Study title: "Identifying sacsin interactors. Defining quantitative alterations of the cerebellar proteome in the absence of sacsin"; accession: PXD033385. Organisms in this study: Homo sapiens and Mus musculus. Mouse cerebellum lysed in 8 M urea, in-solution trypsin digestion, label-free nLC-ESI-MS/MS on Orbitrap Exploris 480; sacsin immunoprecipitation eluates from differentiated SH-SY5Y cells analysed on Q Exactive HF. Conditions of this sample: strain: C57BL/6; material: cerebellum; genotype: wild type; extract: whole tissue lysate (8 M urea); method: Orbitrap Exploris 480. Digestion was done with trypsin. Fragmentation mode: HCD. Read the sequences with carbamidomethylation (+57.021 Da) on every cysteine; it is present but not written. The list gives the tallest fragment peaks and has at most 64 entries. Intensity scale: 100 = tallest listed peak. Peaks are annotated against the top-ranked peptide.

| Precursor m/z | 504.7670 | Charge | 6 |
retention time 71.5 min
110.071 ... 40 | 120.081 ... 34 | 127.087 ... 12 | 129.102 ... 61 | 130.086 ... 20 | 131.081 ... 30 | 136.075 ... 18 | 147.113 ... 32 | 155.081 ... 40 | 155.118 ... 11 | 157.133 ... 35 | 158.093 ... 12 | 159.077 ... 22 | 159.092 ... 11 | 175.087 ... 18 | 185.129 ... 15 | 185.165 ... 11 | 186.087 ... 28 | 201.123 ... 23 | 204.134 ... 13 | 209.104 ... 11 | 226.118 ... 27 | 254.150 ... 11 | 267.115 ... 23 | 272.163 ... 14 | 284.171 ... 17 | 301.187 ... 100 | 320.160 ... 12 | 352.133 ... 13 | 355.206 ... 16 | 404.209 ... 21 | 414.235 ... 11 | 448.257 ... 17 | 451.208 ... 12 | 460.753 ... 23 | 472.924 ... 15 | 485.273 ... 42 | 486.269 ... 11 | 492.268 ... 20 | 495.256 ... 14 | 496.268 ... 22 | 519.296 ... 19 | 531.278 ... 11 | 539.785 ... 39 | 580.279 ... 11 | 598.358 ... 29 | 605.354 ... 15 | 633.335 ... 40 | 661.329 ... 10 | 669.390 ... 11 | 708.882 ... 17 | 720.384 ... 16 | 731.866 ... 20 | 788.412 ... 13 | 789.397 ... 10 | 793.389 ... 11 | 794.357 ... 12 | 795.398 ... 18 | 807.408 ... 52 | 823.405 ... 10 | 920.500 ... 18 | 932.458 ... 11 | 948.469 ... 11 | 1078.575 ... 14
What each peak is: {"y1 +K": 147.113, "y2 +H": 284.171, "y3 +A": 355.206, "y4 +H": 492.268, "y5 +L": 605.354, "y6 +D": 720.384, "y7 +S": 807.408, "y7++": 404.209, "y8 +L": 920.500, "y8++": 460.753, "y9++ +A": 496.268, "y10 +S": 1078.575, "y10++": 539.785, "y1-H2O": 129.102, "y1-NH3": 130.086, "y10-NH3++": 531.278, "internal-ASL-H2O": 254.150, "internal-ASL": 272.163, "internal-LATQ": 414.235, "H immonium": 110.071}
Sequence: VADALTLATQHLDDLPASLSALSDLHAHK - very likely
Mods: none | Formula: C132H215N37O44 | Theoretical neutral mass: 3022.5724 Da | Error: -4.6 ppm | Order not fixed by the main ion series: V1-L19